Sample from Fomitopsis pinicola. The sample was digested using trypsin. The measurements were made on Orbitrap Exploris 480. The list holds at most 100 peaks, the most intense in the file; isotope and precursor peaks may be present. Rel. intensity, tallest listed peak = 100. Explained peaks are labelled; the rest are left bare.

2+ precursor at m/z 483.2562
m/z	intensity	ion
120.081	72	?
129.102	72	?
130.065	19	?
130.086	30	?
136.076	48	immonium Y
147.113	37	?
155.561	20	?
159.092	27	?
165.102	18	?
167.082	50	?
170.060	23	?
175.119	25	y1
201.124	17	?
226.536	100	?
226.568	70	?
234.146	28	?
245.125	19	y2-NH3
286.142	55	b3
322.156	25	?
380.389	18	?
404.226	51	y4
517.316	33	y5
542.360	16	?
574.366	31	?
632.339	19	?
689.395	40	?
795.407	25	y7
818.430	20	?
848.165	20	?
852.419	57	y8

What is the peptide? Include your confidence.
1) LGDYLAASR (0.99)